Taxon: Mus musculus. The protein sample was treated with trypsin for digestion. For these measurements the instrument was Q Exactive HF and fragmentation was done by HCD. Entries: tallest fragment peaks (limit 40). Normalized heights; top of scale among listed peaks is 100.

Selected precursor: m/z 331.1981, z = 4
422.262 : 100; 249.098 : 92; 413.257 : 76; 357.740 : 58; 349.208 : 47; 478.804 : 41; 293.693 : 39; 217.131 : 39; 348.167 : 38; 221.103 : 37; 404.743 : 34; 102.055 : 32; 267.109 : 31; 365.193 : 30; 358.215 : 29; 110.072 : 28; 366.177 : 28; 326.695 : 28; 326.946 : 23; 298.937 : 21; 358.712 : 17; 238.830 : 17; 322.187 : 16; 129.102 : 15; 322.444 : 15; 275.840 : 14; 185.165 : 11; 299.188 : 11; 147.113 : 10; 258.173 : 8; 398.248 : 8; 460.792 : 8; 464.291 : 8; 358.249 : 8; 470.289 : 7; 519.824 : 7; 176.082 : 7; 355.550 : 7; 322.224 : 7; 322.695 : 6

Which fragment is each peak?
a1 at 102.055, immonium H at 110.072, y1-H2O at 129.102, y1 at 147.113, y6 3+ at 238.830, b2-H2O at 249.098, b2 at 267.109, y10 4+ at 298.937, y10 4+ isotope at 299.188, y5 2+ at 322.224, prec-H2O 4+ at 326.695, prec-H2O 4+ isotope at 326.946, b3-H2O at 348.167, y6 2+ at 357.740, b3 at 366.177, y10 3+ at 398.248, y7-H2O 2+ at 413.257, y7 2+ at 422.262, y8-NH3 2+ at 470.289, y8 2+ at 478.804, y9-NH3 2+ at 519.824

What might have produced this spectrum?
EHVIEALRRAK [confident]